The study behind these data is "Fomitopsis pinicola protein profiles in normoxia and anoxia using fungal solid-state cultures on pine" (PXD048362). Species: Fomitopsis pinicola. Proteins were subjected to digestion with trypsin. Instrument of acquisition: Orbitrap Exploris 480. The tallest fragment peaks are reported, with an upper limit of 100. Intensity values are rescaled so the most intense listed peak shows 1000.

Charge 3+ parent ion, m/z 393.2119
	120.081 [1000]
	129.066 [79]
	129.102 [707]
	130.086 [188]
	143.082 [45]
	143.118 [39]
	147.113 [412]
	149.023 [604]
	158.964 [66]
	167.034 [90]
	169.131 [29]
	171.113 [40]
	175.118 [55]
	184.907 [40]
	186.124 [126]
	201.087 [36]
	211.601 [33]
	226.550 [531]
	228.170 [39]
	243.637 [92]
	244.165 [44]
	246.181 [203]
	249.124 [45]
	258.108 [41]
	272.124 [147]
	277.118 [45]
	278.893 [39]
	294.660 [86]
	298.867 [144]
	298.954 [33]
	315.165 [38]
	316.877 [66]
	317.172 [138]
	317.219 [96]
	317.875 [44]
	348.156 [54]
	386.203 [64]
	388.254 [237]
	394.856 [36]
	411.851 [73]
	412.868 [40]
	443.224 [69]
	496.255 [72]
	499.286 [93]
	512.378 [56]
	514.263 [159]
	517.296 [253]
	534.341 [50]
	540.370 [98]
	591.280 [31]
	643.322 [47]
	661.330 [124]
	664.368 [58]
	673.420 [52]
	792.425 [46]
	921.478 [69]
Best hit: AGKEGAFEAAVK (prob. 99%)
PTMs: none
Elemental formula: C52H84N14O17
Monoisotopic mass: 1176.6139 Da
Error: -0.0 ppm
Share of listed intensity explained: 64%
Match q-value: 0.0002
Protein: Dienelactone hydrolase domain-containing protein (FOMPIDRAFT_1023529, S8FHW2)
Position in protein: 230-241
Annotated peaks:
* 120.081 = b3-H2O++
* 129.102 = y1-H2O
* 147.113 = y1
* 517.296 = y5
* 388.254 = y4
* 246.181 = y2
* 130.086 = y1-NH3
* 514.263 = b6
* 272.124 = int. EAA
* 186.124 = int. GK
* 661.330 = b7
* 317.219 = y3
* 499.286 = y5-H2O
* 129.066 = b2
* 496.255 = b6-H2O
* 443.224 = b5
* 386.203 = b4
* 664.368 = y6
* 348.156 = int. AFE
* 643.322 = b7-H2O
* 792.425 = y8
* 277.118 = int. FE
* 143.082 = int. AA
* 249.124 = b6-NH3++
* 258.108 = int. EGA
* 171.113 = int. AV
* 143.118 = int. AV-CO
* 228.170 = y2-H2O
* 315.165 = int. GKE
* 201.087 = int. EA